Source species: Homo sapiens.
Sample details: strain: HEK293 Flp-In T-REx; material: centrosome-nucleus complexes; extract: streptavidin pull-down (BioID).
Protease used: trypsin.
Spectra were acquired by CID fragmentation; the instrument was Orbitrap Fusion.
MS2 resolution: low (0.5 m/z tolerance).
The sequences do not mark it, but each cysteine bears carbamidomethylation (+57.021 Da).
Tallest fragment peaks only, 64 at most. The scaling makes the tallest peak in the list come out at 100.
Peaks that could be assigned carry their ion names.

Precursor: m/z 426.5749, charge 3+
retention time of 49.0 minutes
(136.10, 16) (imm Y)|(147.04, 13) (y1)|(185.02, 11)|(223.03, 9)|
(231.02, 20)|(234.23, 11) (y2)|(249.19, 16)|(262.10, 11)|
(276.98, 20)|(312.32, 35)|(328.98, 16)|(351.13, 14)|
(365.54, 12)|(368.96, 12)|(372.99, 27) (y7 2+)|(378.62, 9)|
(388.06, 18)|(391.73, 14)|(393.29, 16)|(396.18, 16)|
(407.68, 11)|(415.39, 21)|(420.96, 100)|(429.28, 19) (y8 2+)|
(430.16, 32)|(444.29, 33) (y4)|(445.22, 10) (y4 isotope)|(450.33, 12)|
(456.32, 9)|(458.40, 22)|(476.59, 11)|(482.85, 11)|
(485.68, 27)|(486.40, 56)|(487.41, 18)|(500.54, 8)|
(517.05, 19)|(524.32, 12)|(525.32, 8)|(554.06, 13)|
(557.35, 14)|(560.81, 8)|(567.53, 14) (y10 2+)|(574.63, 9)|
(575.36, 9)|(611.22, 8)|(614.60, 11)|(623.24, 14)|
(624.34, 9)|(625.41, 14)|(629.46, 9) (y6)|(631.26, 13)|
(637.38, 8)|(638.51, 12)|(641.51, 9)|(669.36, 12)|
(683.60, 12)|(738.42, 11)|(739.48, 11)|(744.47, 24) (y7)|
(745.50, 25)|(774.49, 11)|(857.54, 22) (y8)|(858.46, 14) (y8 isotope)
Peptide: GSYLLDGKPLSK (secure)
Modifications: none
Elemental formula: C58H96N14O18
Share of listed intensity explained: 20%
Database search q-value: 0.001
Protein's organism: Homo sapiens
Observed mass: 1276.703 Da
Termini: one end was not made by the enzyme
Residues whose order the peaks leave open: G1-S2, Y3-L4, G7-K8, P9-L10